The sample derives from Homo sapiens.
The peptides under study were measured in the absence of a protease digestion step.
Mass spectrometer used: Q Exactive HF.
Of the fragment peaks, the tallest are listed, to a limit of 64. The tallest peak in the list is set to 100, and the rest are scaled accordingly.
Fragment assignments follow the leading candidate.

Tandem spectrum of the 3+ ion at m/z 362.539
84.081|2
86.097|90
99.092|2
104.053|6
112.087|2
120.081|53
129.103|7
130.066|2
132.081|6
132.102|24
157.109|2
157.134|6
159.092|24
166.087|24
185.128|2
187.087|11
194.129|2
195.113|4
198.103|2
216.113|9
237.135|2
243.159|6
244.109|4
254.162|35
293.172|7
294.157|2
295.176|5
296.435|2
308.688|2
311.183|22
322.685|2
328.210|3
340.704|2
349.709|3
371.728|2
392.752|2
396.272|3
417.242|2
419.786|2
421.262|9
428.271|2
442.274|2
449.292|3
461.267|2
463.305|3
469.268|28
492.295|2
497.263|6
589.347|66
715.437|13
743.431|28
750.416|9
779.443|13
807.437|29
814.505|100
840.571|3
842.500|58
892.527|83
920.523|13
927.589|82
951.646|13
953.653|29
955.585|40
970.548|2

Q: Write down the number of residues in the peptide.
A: It has 9 residues.

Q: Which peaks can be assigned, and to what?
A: {"86.097": "Imm-L/I", "112.087": "Imm-R-NH3", "120.081": "Imm-F", "159.092": "Imm-W", "166.087": "y(1)", "237.135": "b(2)-NH3", "254.162": "b(2)", "293.172": "b(3)-H2O", "294.157": "b(3)-NH3", "295.176": "y(5)^2+", "311.183": "b(3)", "469.268": "a(4)", "492.295": "y(4)", "497.263": "b(4)", "589.347": "y(5)", "750.416": "b(6)", "779.443": "a(7)", "807.437": "b(7)", "892.527": "a(8)", "920.523": "b(8)"}

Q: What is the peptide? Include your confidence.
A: RPGWPRGLF
P(correct): 0.99